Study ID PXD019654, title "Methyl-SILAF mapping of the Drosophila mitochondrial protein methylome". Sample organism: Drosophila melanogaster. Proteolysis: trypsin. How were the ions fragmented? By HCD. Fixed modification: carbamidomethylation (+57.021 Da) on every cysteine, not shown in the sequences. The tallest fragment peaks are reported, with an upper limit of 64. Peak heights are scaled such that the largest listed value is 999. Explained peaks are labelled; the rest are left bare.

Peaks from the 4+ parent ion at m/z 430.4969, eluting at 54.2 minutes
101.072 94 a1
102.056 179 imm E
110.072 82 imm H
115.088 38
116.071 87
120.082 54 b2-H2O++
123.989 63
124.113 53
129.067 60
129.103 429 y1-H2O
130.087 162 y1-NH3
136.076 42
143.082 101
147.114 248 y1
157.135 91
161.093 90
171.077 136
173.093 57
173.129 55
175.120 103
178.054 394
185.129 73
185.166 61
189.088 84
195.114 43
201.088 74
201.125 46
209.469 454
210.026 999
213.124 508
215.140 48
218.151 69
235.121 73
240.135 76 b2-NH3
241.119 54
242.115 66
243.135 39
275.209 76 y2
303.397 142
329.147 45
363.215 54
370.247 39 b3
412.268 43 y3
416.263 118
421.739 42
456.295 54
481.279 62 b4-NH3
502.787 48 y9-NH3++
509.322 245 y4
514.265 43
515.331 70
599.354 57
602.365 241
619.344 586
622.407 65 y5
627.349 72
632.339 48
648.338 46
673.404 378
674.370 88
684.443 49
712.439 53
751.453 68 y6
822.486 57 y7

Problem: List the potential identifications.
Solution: QKLQAEQAAELPHKK (firm)
Probable second peptide in the scan: STASVLQR (2+), giving y1 at 175.120 | b2 at 189.088 | y3 at 416.263 | y4 at 515.331 | y5 at 602.365 | y6 at 673.404